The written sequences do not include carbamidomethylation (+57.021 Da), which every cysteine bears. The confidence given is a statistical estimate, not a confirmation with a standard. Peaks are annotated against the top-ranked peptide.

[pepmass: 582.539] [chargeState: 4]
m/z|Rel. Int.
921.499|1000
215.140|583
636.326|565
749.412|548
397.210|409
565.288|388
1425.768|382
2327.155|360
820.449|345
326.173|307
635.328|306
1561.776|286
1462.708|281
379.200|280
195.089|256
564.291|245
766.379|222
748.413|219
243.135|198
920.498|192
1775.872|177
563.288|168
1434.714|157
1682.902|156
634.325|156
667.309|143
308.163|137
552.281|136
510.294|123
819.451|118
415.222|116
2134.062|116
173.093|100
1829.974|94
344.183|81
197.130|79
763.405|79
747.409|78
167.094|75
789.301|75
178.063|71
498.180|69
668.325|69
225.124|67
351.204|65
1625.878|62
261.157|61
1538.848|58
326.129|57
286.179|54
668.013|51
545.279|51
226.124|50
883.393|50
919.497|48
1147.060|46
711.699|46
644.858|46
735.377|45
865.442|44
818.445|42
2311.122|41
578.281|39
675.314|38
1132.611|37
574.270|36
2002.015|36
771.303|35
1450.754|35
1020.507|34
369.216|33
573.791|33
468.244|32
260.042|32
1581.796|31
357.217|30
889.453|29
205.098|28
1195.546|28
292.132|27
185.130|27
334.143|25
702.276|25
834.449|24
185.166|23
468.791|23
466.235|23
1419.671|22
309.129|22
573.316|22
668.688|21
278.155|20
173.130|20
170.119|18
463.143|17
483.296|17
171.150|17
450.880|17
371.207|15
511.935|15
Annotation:
ion	m/z
y(2)	261.157
y(4)	552.281
y(5)	667.309
y(6)	766.379
y(7)	865.442
y(10)	1132.611
y(11)^2	644.858
y(12)	1425.768
y(13)	1538.848
y(14)	1625.878
y(15)	1682.902
y(16)	1829.974
y(18)	2002.015
y(18)^3	668.013
y(19)^3	711.699
b(2)	195.089
b(3)	326.129
b(5)	498.180
b(7)	702.276
b(8)	789.301
b(11)	1195.546
b(13)^2	675.314
b(14)	1462.708
b(15)	1561.776
b(17)	1775.872
y(3)-H2O	371.207
a(2)	167.094
a(14)	1434.714
precursor-NH3^4	578.281
precursor	2327.155
int. FGS	292.132
Proposed peptide: GHMGDFGSIHRPGIVVDYQNK - 99%
Mods: none; Molecular formula: C102H155N31O30S; Bond coverage: 15 of 20; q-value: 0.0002; Order taken from the database: G1-H2, G4-D5, P12-G13, Y18-Q19, N20-K21

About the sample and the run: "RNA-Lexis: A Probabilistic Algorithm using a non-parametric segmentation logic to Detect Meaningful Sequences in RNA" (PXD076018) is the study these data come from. Species of origin: Homo sapiens. Protease: trypsin. Which instrument? Orbitrap Exploris 480. These are deconvoluted peaks, so an ion of higher charge, the precursor included, can appear at its 1+ m/z.